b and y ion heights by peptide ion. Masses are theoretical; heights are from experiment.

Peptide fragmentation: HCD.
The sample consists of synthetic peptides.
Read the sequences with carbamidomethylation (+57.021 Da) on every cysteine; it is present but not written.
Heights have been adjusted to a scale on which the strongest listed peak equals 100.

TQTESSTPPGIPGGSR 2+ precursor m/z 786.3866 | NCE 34
175.12 9 y1
230.11 24 b2
331.16 9 b3
370.71 2 y8²⁺
419.23 7 y9²⁺
460.20 3 b4
473.25 44 y5
547.24 2 b5
643.35 4 y7
671.83 2 y14²⁺
740.40 12 y8
837.46 100 y9
938.51 13 y10
986.44 4 b10
1025.54 14 y11
1112.57 21 y12
1241.61 13 y13
1342.66 22 y14

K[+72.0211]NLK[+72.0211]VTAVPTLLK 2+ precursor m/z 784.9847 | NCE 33
147.11 8 y1
260.20 9 y2
315.17 72 b2
373.28 7 y3
428.25 70 b3
474.33 3 y4
571.38 100 y5
627.91 1 y11²⁺
628.37 15 b4
670.45 13 y6
727.43 6 b5
741.49 12 y7
828.48 1 b6
842.53 54 y8
899.52 4 b7
941.60 52 y9
998.59 5 b8
1141.72 28 y10
1254.80 18 y11
1368.85 5 y12

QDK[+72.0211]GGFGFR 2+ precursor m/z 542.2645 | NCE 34
175.12 28 y1
244.09 5 b2
322.19 4 y2
379.21 23 y3
420.72 8 y7²⁺
526.28 13 y4
583.30 29 y5
640.32 100 y6
840.44 30 y7
955.46 15 y8

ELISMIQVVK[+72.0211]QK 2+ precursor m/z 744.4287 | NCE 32
147.11 11 y1
243.13 100 b2
275.17 17 y2
356.22 13 b3
401.25 1 y6²⁺
443.25 7 b4
457.79 1 y7²⁺
475.29 62 y3
523.31 1 y8²⁺
566.82 1 y9²⁺
574.29 8 b5
574.36 43 y4
623.37 1 y10²⁺
671.38 1 b11²⁺
673.42 34 y5
687.37 3 b6
801.48 46 y6
815.43 1 b7
914.50 1 b8
914.57 50 y7
1013.57 1 b9
1045.61 20 y8
1132.64 63 y9
1213.69 1 b10
1245.72 15 y10
1358.81 1 y11